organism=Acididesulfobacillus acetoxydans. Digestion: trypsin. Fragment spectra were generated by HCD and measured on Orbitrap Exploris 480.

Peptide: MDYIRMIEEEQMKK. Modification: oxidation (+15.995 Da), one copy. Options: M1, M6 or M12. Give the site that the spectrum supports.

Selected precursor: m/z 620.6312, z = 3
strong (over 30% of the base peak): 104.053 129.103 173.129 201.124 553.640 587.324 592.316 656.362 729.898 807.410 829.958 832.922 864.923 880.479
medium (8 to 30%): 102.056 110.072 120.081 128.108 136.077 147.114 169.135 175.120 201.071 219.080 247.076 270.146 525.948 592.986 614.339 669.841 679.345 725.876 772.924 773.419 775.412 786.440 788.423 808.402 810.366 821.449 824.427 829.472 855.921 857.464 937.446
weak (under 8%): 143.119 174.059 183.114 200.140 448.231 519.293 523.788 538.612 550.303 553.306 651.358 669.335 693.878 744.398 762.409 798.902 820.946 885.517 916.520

Modified at M12: MDYIRMIEEEQM(+15.99)KK. Checked against y4 at 550.303, y5 at 679.345 and b6 at 810.366: M12 fits, no fit for M6. M12, not M1, is consistent with b2 at 247.076, y12²⁺ at 807.410 and y13²⁺ at 864.923.

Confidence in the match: confident, 99%
Fragment annotation: 104.053 is imm M, 864.923 is y13²⁺, 129.103 is y1-H2O, 807.410 is y12²⁺, 832.922 is y13-CH4SO²⁺, 775.412 is y12-CH4SO²⁺, 247.076 is b2, 136.077 is imm Y, 147.114 is y1, 219.080 is a2, 810.366 is b6, 725.876 is y11²⁺, 679.345 is y5, 855.921 is y13-H2O²⁺, 669.841 is y10²⁺ M+1, 102.056 is imm E, 538.612 is y12³⁺, 550.303 is y4, 693.878 is y11-CH4SO²⁺, 669.335 is y10²⁺, 798.902 is y12-NH3²⁺